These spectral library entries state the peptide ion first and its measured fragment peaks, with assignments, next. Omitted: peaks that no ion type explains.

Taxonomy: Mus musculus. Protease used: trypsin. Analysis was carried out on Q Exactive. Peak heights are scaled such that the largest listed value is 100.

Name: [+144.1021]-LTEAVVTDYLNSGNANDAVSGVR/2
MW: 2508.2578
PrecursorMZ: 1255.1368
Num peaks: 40
112.087 1 immonium R-17
145.109 16 intact tag
158.093 3 y1-17
175.119 14 y1
230.197 7 a1
257.160 1 y2-17
258.193 17 b1
302.135 3 int. TEA
314.182 1 y3-17
331.208 3 y3
341.231 2 b2-18
359.242 9 b2
401.212 3 y4-17
418.241 7 y4
460.289 6 a3
470.272 5 b3-18
488.284 49 b3
517.310 2 y5
531.327 5 a4
541.309 6 b4-18
559.321 100 b4
588.346 28 y6
630.395 5 a5
640.377 1 b5-18
658.389 36 b5
703.372 3 y7
757.457 8 b6
817.413 2 y8
840.494 1 b7-18
955.522 1 b8-18
973.537 4 b8
1059.516 4 y11
1146.548 4 y12
1243.568 1 y13-17
1260.589 5 y13
1373.677 4 y14
1536.743 6 y15
1651.773 1 y16
1752.808 3 y17
1851.865 3 y18
P(correct): 0.99

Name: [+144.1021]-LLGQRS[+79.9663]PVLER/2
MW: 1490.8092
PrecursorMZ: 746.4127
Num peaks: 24
102.055 4 immonium E
112.087 28 immonium R-17
145.109 25 intact tag
157.108 8 y1-18
158.093 9 y1-17
175.119 100 y1
197.128 7 int. PV
230.198 10 a1
258.194 15 b1
286.151 6 y2-18
287.135 6 y2-17
304.162 12 y2
400.217 5 y3-17
417.246 17 y3
498.309 3 y4-18
556.359 13 b4
613.367 46 y5
682.387 12 y6-98
695.432 6 b5-17
697.424 87 p-98(2+)
712.459 9 b5
781.479 24 b6-98
1090.683 3 b9-98
1219.719 7 b10-98
P(correct): 0.99

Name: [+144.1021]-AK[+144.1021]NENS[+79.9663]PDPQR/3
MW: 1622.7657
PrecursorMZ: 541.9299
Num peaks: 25
112.087 5 immonium R-17
145.109 7 intact tag
158.093 4 y1-17
175.119 35 y1
188.150 2 a1
213.087 3 int. PD
216.146 2 b1
226.119 8 int. PQ
286.151 3 y2-17
301.697 7 b3(2+)
366.218 15 b4(2+)
382.220 4 y3-18
383.204 8 y3-17
400.230 100 y3
414.726 3 b5-17(2+)
423.240 14 b5(2+)
457.751 23 b6-98(2+)
506.277 3 b7-98(2+)
509.268 5 p-98(3+)
563.791 16 b8-98(2+)
602.387 4 b3
612.311 8 y5
681.333 3 y6-98
731.430 4 b4
845.473 6 b5
P(correct): 0.99